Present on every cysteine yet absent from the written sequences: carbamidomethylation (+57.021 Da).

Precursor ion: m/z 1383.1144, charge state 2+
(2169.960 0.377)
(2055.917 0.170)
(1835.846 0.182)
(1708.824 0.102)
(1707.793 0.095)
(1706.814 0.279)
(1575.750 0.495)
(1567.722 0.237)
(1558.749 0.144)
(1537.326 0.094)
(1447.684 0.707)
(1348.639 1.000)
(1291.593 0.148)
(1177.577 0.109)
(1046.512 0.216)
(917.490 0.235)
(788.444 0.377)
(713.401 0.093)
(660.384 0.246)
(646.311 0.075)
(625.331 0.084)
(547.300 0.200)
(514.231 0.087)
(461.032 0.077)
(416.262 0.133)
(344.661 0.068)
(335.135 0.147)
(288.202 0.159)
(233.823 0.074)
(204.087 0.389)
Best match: YGNM[Oxidation]LNGYQ[Deamidated]MQVGNMEEQLMQLR picked at isotope +1
P(correct): 0.75
Other candidates: YGNM[Oxidation]LN[Deamidated]GYQMQVGNMEEQLMQLR picked at isotope +1, probability 0.10
From protein: Keratin 91 (krt91, Q6DHB6); Taxon: Danio rerio
Assignments for the leading candidate:
- y2, 288.202
- y3, 416.262
- y4, 547.300
- y5, 660.384
- y6, 788.444
- y7, 917.490
- y8, 1046.512
- y9, 1177.577
- y10, 1291.593
- y11, 1348.639
- y12, 1447.684
- y13, 1575.750
- y14, 1706.814
- y15, 1835.846
- y17, 2055.917
- y18, 2169.960
- b3, 335.135
- y13-NH3, 1558.749

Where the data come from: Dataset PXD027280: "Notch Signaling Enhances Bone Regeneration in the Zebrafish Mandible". Organism: Danio rerio. Conditions of this sample: material: regenerating mandible tissue. Peptides were produced with trypsin as the protease. Instrument of acquisition: Q Exactive HF. Multiply charged fragments may be listed at their singly charged m/z, since the data were charge-deconvoluted.